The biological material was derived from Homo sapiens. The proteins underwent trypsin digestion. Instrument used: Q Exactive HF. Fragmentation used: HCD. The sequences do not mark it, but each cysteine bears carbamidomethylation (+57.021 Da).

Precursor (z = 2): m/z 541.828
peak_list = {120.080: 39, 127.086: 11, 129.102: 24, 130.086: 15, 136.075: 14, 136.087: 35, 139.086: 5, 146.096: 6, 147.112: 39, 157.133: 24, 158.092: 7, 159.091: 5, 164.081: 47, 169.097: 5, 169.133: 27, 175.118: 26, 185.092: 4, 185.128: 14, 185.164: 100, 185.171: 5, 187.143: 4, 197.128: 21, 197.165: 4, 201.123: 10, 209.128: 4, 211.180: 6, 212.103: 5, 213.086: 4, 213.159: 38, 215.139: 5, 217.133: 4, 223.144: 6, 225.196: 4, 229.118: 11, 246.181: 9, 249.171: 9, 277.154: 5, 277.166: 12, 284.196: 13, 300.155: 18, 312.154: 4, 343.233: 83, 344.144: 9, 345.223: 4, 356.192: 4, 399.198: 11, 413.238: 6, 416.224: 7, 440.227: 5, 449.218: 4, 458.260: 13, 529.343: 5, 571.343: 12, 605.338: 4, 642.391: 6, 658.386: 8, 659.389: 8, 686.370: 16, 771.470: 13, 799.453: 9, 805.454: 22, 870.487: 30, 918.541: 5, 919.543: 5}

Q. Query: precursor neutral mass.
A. M = (m/z − 1.00728) × 2 = 1081.641 Da.

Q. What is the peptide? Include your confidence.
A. VIAIDIDPVK
Match confidence: 0.99

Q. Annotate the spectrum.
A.
* 185.164 = a2
* 343.233 = y3
* 147.112 = y1
* 213.159 = b2
* 870.487 = y8
* 169.133 = int. PV-CO
* 157.133 = int. IA-CO
* 129.102 = y1-H2O
* 197.128 = int. PV
* 300.155 = int. AID
* 686.370 = y6
* 130.086 = y1-NH3
* 185.128 = int. IA
* 458.260 = y4
* 284.196 = b3
* 571.343 = y5
* 229.118 = int. ID
* 201.123 = int. ID-CO
* 246.181 = y2
* 799.453 = y7
* 344.144 = int. DID
* 413.238 = int. IAID
* 312.154 = int. DPV
* 185.092 = int. DP-CO
* 213.086 = int. DP

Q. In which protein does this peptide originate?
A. Trimethylguanosine synthase (TGS1, Q96RS0), residues 715 to 724.